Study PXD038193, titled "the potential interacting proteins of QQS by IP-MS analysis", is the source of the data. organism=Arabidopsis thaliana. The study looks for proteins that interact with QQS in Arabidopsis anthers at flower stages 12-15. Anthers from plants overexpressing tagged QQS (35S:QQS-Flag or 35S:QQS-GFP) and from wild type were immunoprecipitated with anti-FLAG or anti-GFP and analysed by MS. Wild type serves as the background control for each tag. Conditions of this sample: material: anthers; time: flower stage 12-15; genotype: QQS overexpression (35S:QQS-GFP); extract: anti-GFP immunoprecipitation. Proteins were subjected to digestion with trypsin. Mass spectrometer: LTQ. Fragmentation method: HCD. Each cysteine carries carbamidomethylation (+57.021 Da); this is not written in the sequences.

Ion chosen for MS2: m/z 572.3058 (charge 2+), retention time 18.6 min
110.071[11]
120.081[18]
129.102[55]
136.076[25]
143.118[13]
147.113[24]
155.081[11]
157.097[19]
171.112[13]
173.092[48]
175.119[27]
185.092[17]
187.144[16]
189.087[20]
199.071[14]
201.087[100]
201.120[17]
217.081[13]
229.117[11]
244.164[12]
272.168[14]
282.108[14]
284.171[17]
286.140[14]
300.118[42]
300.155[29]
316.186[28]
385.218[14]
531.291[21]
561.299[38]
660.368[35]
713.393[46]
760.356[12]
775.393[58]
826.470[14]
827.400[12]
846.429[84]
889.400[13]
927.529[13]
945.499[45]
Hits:
  DTTLSQLTHK: 0.99
Monoisotopic mass: 1142.5932 Da
Precursor error: +3.4 ppm
Bond coverage: 6 of 9
Order not fixed by the main ion series: D1-T2, S5-L7
Fragment annotation: 110.071 H immonium; 129.102 y1-H2O; 147.113 y1; 189.087 a2; 199.071 b2-H2O; 217.081 b2; 284.171 y2; 300.118 b3-H2O; 316.186 TTL internal; 385.218 y3; 713.393 y6; 826.470 y7; 927.529 y8
Probably co-isolated: AEVADVSEAVR [z=2] - 175.119 y1; 201.087 b2; 300.155 b3; 561.299 y5; 660.368 y6; 775.393 y7; 846.429 y8; 945.499 y9